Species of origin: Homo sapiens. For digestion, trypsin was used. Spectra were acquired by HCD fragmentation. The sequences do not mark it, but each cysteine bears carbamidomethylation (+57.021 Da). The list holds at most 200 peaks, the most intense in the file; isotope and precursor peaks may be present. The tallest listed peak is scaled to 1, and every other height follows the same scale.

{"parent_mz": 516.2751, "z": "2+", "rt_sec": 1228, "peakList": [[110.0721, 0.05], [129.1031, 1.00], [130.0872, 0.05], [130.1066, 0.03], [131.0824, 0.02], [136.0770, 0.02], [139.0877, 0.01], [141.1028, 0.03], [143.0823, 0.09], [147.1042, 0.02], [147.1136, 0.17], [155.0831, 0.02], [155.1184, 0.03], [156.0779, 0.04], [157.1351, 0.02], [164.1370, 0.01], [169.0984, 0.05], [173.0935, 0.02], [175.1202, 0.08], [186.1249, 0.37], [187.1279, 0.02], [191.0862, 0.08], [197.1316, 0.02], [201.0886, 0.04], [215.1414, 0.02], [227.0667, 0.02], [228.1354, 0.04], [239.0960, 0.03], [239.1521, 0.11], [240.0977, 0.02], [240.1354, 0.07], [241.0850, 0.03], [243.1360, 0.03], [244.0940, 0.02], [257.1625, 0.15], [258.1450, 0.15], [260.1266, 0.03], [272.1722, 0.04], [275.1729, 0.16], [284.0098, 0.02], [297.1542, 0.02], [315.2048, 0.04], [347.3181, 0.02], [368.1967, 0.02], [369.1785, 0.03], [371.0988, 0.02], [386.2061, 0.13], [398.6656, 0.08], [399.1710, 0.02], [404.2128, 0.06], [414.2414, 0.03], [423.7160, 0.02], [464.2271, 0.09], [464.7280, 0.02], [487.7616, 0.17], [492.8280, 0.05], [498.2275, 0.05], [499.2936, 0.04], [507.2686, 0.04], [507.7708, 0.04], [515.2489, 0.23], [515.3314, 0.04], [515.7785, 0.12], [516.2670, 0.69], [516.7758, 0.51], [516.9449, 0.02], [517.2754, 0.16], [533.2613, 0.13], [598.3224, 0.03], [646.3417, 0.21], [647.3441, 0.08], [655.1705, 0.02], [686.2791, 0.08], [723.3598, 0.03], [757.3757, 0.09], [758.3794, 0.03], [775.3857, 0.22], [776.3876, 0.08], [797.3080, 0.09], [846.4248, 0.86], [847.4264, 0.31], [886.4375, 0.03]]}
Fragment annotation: 129.10 (y1-H2O), 130.09 (y1-NH3), 130.11 (y1-H2O M+1), 147.11 (y1), 169.10 (b2-NH3), 173.09 (internal AE-CO), 186.12 (b2), 187.13 (b2 M+1), 201.09 (internal AE), 215.14 (internal EL-CO), 239.15 (b3-H2O), 240.14 (b3-NH3), 243.14 (internal EL), 257.16 (b3), 258.15 (y2-NH3), 275.17 (y2), 368.20 (b4-H2O), 369.18 (b4-NH3), 386.21 (b4), 404.21 (y3), 423.72 (y7^2), 487.76 (y8^2), 499.29 (b5), 507.27 (precursor-H2O^2), 507.77 (precursor-H2O^2 M+1), 515.25 (y4-H2O), 533.26 (y4), 646.34 (y5), 647.34 (y5 M+1), 757.38 (b7), 758.38 (b7 M+1), 775.39 (y6), 776.39 (y6 M+1), 846.42 (y7), 847.43 (y7 M+1)
Match: GKAELEEQK
Confidence: almost certain
Elemental formula: C43H74N12O17; Calculated monoisotopic mass: 1030.5295 Da; Precursor error: +6.0 ppm; Intensity explained: 63%; Organism: Homo sapiens; Precursor neutral mass: 1030.536 Da